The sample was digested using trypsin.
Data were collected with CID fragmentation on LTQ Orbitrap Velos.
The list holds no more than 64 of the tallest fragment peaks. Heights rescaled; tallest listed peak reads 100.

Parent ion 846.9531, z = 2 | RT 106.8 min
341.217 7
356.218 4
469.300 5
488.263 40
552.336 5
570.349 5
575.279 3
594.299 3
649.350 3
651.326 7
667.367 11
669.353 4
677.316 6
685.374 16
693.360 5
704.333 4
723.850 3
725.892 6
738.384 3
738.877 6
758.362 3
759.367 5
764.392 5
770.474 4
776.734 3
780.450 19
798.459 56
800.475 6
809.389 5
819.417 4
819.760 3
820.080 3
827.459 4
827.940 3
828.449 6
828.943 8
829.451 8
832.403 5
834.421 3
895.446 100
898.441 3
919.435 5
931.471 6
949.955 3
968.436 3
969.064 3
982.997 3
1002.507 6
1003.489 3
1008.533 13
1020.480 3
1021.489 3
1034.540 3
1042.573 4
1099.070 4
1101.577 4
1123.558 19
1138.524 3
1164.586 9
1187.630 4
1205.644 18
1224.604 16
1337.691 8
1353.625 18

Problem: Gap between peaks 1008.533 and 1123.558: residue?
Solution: The interval measures 115.025 and matches aspartate (D), residue mass 115.027.

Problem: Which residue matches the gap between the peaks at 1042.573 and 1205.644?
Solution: Gap of 163.071 observed, consistent with residue mass 163.063 for tyrosine (Y).

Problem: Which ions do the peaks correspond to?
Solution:
  488.263 y4
  651.326 y5 +Y
  895.446 y7 +PF
  1008.533 y8 +L
  1123.558 y9 +D
  1224.604 y10 +T
  1337.691 y11 +L
  669.353 y11²⁺
  725.892 y12²⁺ +I
  356.218 b3 +ELI
  469.300 b4 +L
  570.349 b5 +T
  685.374 b6 +D
  798.459 b7 +L
  1042.573 b9 +PF
  1205.644 b10 +Y
  552.336 b5-H2O
  667.367 b6-H2O
  780.450 b7-H2O
  1187.630 b10-H2O

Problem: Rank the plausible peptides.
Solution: ELILTDLPFYPLCR [99%]

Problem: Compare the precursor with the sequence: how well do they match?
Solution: With a calculated m/z of 846.9551, the error comes to -2.4 ppm.